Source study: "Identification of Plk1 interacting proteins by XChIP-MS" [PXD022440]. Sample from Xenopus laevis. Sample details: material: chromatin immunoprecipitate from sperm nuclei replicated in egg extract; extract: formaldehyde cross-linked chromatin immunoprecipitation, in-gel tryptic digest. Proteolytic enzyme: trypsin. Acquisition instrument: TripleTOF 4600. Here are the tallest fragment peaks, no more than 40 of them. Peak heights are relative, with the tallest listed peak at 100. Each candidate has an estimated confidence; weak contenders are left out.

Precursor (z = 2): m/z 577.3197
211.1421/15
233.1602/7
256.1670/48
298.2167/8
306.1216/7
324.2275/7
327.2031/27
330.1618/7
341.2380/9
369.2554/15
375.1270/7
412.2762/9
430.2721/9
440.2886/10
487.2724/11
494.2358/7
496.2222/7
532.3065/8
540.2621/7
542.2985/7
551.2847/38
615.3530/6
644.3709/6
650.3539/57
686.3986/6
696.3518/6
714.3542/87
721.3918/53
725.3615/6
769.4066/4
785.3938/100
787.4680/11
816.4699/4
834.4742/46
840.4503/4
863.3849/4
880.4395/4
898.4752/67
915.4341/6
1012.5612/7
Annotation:
551.2847 → y5
714.3542 → y6
785.3938 → y7
898.4752 → y8
256.1670 → b3
369.2554 → b4
440.2886 → b5
650.3539 → y6-CH4SO
721.3918 → y7-CH4SO
834.4742 → y8-CH4SO
298.2167 → int AIL
First choice: AAILAYGTM(ox)VK
Confidence: highly likely, 90%
PTMs: oxidation on M9
Formula: C52H88N12O15S
Calculated mass: 1152.6213 Da
Matched intensity: 70%
Backbone bonds with an ion: 4 of 10
Observed mass: 1152.625 Da
Stretches of unproven order: A1-I3, G7-K11